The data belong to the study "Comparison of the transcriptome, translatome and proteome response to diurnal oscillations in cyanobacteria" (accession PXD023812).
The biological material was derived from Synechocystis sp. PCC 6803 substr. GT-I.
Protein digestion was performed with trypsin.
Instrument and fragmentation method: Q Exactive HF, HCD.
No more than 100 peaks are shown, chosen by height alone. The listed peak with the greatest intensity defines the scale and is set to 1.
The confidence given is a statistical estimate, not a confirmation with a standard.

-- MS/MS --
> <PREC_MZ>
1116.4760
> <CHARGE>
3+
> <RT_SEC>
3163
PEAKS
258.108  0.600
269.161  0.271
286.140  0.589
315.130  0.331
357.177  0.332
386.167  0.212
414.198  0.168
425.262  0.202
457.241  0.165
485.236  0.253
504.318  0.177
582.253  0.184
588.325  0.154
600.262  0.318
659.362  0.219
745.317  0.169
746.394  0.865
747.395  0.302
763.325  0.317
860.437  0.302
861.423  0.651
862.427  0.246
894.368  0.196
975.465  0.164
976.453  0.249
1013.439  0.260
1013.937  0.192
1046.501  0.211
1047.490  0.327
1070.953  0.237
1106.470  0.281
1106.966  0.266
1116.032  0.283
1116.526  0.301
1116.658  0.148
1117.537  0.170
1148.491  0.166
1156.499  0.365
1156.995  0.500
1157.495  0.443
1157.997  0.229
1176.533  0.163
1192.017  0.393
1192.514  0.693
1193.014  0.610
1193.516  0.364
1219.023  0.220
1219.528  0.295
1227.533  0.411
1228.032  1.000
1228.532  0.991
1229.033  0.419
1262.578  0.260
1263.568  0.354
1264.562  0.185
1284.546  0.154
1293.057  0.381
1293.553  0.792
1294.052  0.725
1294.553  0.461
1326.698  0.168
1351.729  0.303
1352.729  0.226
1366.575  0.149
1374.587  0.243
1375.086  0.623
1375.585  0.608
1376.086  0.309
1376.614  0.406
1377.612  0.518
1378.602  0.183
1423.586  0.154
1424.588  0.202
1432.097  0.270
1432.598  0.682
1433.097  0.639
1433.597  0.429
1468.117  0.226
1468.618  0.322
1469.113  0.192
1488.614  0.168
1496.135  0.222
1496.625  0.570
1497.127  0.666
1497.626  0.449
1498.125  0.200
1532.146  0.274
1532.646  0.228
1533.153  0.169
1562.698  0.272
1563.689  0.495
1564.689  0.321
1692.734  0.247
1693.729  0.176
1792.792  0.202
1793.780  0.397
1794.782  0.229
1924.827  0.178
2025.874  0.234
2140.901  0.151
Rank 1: VGEAGADYMAATADTMTEWNSEADNSAYRHL - secure, 99%
Mods: none; Elemental formula: C140H207N39O53S2; Error: -2.4 ppm; Share of listed intensity explained: 72%; From protein: Ssl2245 protein (ssl2245, P73489); Precursor neutral mass: 3346.406 Da; Order taken from the database: V1-E3, T12-M16, T17-E18, S21-E22, H30-L31
Peak annotations:
258.11 GEA internal
269.16 y2
286.14 b3
315.13 GEAG internal
357.18 b4
414.20 b5
425.26 y3
457.24 a6
485.24 b6
582.25 b7-H2O
588.33 y4
600.26 b7
659.36 y5
745.32 b8-H2O
746.39 y6
747.40 y6 isotope
763.33 b8
860.44 y7
894.37 b9
975.47 y8
1046.50 y9
1156.50 y20++
1157.00 y20++ isotope
1157.50 y20++ 2nd isotope
1158.00 y20++ 3rd isotope
1192.02 y21++
1192.51 y21++ isotope
1193.01 y21++ 2nd isotope
1193.52 y21++ 3rd isotope
1219.02 y22-NH3++
1219.53 y22-NH3++ isotope
1227.53 y22++
1228.03 y22++ isotope
1228.53 y22++ 2nd isotope
1229.03 y22++ 3rd isotope
1262.58 y11
1284.55 y23-NH3++
1293.06 y23++
1293.55 y23++ isotope
1294.05 y23++ 2nd isotope
1294.55 y23++ 3rd isotope
1374.59 y24++
1375.09 y24++ isotope
1375.59 y24++ 2nd isotope
1376.09 y24++ 3rd isotope
1376.61 y12
1377.61 y12 isotope
1423.59 y25-NH3++
1432.10 y25++
1432.60 y25++ isotope
1433.10 y25++ 2nd isotope
1433.60 y25++ 3rd isotope
1496.14 y27++
1496.63 y27++ isotope
1497.13 y27++ 2nd isotope
1497.63 y27++ 3rd isotope
1562.70 y13
1563.69 y13 isotope
1564.69 y13 2nd isotope
1792.79 y15